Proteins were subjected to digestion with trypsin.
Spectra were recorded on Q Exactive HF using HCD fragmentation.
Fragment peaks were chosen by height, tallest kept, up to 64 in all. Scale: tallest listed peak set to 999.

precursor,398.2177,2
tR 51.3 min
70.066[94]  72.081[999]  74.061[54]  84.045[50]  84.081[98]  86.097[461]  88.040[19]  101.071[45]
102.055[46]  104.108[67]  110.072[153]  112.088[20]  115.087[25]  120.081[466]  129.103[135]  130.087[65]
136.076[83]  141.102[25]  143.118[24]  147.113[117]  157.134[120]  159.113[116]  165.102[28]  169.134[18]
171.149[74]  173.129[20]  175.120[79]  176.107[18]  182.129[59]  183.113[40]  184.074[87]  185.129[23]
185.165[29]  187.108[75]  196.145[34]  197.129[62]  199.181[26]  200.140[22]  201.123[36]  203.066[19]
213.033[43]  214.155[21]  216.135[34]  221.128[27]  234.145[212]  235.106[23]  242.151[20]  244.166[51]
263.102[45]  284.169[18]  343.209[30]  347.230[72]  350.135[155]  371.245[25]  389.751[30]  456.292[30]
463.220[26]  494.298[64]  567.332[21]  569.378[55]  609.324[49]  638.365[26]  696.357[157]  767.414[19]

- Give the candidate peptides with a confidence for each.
  VSDFLSK 0.99

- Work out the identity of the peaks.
  147.113  y_1
234.145  y_2
347.230  y_3
494.298  y_4
609.324  y_5
696.357  y_6
187.108  b_2
129.103  y_1-H2O
130.087  y_1-NH3
216.135  y_2-H2O
159.113  a_2
173.129  internal LS-CO
183.113  internal LS-H2O
201.123  internal LS
203.066  internal SD
235.106  internal DF-CO
263.102  internal DF
350.135  internal SDF
463.220  internal SDFL
72.081  imm. V
84.081  imm. K-NH3
86.097  imm. L/I
88.040  imm. D
120.081  imm. F

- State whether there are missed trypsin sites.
  None.

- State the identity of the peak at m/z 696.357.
  The ion at m/z 696.357 is y_6, corresponding to the last 6 residues (SDFLSK), charge 1+.